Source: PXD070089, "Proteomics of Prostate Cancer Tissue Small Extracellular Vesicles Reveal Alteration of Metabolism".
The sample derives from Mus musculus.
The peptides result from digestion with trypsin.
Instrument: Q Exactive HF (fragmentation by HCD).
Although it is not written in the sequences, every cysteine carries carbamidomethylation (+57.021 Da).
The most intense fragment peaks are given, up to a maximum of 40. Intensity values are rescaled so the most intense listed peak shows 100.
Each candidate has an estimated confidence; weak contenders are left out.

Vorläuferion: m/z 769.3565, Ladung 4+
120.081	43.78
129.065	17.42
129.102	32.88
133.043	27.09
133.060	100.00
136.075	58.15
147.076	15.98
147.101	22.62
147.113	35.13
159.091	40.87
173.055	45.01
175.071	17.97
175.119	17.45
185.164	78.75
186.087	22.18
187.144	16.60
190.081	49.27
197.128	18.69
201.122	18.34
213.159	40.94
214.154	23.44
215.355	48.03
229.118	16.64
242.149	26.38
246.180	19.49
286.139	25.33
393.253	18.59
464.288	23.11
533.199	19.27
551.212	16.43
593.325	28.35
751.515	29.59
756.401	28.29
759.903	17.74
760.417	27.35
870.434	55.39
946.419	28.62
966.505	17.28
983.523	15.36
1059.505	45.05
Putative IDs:
1) MKEEEVEALLAGQEDSN(deam)GCINYEAFVK [leaning]
Fragment matches:
120.081	43.78 imm(F)
129.065	17.42 none
129.102	32.88 y1-H2O+
133.043	27.09 imm(C(cam))
133.060	100.00 none
136.075	58.15 imm(Y)
147.076	15.98 none
147.101	22.62 none
147.113	35.13 y1+
159.091	40.87 none
173.055	45.01 none
175.071	17.97 none
175.119	17.45 none
185.164	78.75 none
186.087	22.18 none
187.144	16.60 none
190.081	49.27 none
197.128	18.69 y3++
201.122	18.34 none
213.159	40.94 none
214.154	23.44 none
215.355	48.03 none
229.118	16.64 none
242.149	26.38 LAG internal
246.180	19.49 y2+
286.139	25.33 none
393.253	18.59 y3+
464.288	23.11 y4+
533.199	19.27 none
551.212	16.43 none
593.325	28.35 y5+
751.515	29.59 none
756.401	28.29 y6+
759.903	17.74 none
760.417	27.35 none
870.434	55.39 y7+
946.419	28.62 b8+
966.505	17.28 y8-NH3+
983.523	15.36 y8+
1059.505	45.05 b9+